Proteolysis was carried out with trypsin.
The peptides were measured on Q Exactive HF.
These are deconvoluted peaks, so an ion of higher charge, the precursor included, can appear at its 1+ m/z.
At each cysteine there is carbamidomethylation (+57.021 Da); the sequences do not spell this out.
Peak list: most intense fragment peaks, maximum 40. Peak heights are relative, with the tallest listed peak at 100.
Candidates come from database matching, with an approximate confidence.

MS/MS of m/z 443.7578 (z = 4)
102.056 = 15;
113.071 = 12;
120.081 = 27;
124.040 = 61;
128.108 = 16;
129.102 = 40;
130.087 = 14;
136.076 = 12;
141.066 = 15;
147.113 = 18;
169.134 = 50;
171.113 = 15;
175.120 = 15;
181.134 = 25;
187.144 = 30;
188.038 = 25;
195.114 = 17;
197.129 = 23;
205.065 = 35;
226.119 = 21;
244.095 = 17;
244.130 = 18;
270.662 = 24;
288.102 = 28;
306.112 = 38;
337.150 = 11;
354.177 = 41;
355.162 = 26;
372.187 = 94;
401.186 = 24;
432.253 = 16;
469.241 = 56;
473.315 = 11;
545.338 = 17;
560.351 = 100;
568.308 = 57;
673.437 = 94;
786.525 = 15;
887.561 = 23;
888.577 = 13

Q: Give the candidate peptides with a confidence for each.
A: KDQPVIGM(+15.99)TILSGLRK (very high)

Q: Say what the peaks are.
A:
147.113,y1
473.315,y4
560.351,y5
673.437,y6
786.525,y7
887.561,y8
244.130,b2
372.187,b3
469.241,b4
568.308,b5
129.102,y1-18
130.087,y1-17
226.119,b2-18
354.177,b3-18
355.162,b3-17
169.134,internal PV-28
171.113,internal IG
197.129,internal PV
205.065,internal GM(+15.99)
244.095,internal DQ
288.102,internal GM(+15.99)T-18
306.112,internal GM(+15.99)T

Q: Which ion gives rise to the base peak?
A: mz=560.351; ion=y5; description=the last 5 residues (SGLRK), charge 1+

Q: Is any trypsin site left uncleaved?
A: Missed cleavages: 2; C-terminal to K1 and R15.

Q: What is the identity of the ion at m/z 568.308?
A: The ion b5 gives the peak at m/z 568.308; it corresponds to the first 5 residues (KDQPV), charge 1+.

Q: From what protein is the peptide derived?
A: DUF2147 domain-containing protein (H16_A3181, Q0K6W5), residues 85 to 100.